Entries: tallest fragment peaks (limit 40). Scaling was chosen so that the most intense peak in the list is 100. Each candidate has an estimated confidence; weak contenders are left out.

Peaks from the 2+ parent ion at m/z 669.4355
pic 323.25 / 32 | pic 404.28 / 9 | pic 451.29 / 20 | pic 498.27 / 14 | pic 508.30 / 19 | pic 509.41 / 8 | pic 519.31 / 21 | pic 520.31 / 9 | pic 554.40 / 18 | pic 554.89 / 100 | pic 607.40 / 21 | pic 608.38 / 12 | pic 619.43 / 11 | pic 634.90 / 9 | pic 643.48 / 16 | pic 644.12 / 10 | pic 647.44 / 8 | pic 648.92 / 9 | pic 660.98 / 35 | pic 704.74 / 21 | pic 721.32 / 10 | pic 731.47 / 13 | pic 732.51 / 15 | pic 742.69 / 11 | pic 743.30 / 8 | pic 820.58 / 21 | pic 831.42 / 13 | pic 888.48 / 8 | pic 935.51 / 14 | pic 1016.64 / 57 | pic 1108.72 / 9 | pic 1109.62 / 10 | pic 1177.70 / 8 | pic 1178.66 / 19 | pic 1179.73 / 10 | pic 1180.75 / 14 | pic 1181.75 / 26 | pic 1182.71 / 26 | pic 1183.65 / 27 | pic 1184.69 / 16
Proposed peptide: (tmtpro)-VDVIVGK(tmtpro)
Confidence in the match: 90%
Competing matches: nothing close
PTMs: a TMTpro tag on the N-terminus and a TMTpro tag on K7
Mass error: -0.8 ppm
Protein's organism: Streptomyces formicae
Peak identities: 404.28 b1, 451.29 y1, 508.30 y2, 509.41 y2 13C, 519.31 b2, 520.31 b2 13C, 607.40 y3, 731.47 b4

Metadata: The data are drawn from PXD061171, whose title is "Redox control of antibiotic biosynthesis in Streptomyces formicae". Origin (species): Streptomyces formicae. Sample conditions: material: whole-cell biomass; medium: SFM agar; time: 5 days growth. The proteins underwent trypsin digestion. Instrument: Orbitrap Eclipse; fragmentation: CID. Expect fragment mass errors of up to 0.5 m/z.